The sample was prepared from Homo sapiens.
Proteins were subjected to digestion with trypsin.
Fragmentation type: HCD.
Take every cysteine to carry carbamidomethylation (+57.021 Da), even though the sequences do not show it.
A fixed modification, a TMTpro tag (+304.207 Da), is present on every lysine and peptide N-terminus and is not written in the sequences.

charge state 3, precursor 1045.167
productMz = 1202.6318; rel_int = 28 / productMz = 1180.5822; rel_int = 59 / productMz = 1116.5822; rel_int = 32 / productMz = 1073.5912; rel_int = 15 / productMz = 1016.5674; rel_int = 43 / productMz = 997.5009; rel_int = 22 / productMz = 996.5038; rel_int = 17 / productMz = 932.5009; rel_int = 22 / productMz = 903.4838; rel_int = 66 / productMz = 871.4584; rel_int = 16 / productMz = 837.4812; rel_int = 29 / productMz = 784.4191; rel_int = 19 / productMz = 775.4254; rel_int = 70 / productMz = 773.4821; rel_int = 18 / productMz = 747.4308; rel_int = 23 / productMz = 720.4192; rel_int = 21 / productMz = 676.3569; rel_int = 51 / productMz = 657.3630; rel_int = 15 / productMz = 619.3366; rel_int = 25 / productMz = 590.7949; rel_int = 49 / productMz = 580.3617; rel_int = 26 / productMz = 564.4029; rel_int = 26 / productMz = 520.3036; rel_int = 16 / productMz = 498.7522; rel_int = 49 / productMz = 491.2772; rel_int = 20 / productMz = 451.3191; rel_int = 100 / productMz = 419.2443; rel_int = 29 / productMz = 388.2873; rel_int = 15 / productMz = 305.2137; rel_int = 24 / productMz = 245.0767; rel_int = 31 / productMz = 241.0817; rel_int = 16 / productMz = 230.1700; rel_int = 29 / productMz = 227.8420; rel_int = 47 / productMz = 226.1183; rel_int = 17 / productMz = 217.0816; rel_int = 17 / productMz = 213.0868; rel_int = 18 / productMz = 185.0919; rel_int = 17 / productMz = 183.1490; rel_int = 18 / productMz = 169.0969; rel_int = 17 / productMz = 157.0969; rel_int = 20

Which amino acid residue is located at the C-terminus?
K, that is, lysine.

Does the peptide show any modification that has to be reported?
Yes, list phosphorylation on S11 and oxidation on M22.

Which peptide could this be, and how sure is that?
GEQGVQLGEVS[Phospho]GVEAEPSPDGM[Oxidation]EK (99%)

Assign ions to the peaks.
y1: 451.3191
y2: 580.3617
y4: 784.4191
y6: 996.5038
y6²⁺: 498.7522
y8: 1180.5822
y8²⁺: 590.7949
b2: 491.2772
b3: 619.3366
b4: 676.3569
b5: 775.4254
b6: 903.4838
b7: 1016.5674
b8: 1073.5912
b9: 1202.6318
y4-CH4SO: 720.4192
y6-CH4SO: 932.5009
y8-CH4SO: 1116.5822
a5: 747.4308
int GV: 157.0969
int PS: 185.0919
int PD: 213.0868
cleaved tag: 305.2137